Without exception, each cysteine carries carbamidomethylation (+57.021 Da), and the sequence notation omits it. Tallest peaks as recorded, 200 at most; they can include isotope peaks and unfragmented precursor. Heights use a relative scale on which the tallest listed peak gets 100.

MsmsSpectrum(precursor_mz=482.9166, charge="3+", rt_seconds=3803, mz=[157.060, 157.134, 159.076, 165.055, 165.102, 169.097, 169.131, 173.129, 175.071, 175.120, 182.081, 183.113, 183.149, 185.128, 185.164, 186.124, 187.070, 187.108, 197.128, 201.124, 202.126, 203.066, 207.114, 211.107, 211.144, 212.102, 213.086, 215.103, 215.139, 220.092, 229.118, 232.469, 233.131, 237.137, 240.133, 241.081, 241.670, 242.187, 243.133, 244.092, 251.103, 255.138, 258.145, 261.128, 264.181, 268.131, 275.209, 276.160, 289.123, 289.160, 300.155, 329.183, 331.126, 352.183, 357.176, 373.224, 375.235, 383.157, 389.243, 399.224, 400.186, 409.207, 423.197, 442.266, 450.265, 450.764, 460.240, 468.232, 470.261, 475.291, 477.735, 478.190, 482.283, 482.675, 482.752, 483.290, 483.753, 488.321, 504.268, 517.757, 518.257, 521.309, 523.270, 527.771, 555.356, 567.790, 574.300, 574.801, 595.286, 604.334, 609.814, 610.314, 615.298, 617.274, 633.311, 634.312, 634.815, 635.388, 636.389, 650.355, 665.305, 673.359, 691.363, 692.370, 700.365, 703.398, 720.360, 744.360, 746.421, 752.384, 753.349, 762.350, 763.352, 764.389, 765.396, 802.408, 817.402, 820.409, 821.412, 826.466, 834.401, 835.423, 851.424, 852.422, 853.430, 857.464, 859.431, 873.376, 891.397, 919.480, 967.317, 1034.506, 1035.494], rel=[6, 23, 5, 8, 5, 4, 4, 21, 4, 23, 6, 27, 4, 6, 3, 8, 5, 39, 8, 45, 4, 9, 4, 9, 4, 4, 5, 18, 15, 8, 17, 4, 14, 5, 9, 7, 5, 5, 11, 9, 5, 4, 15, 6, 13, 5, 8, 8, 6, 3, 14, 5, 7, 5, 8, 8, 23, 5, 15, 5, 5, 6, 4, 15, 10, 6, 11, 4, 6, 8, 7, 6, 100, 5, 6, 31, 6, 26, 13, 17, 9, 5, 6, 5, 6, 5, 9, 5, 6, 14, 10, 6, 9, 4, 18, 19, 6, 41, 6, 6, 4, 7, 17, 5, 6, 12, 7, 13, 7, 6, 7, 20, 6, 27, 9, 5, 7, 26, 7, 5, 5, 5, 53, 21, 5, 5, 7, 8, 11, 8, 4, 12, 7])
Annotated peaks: 275.209 y2 +KK; 475.291 y4 +AE; 604.334 y5 +E; 691.363 y6 +S; 820.409 y7 +E; 919.480 y8 +V; 460.240 y8^2; 1034.506 y9 +D; 517.757 y9^2; 574.300 y10^2 +L; 609.814 y11^2 +A; 229.118 b2 +EV; 300.155 b3 +A; 673.359 y6-18; 802.408 y7-18; 650.355 y12-18^2; 211.107 b2-18; 201.124 a2; 329.183 internal-AEK; 399.224 internal-VALD; 202.126 a2 13C; 518.257 y9^2 13C; 574.801 y10^2 13C; 610.314 y11^2 13C; 692.370 y6 13C; 821.412 y7 13C
Peptide: EVALDVESEAEKK
Match probability: 99%
Calculated monoisotopic mass: 1445.7250 Da | Matched intensity: 20% | Cleavages seen: 9 of 12 | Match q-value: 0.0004 | Peptide ends: one end was not made by the enzyme | Order taken from the database: E1-V2, A10-E11

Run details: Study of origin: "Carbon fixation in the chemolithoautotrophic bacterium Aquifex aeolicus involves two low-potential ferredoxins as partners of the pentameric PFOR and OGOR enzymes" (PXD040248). Organism of origin: Aquifex aeolicus. The digestion used trypsin. Run on Q Exactive, fragmented with HCD.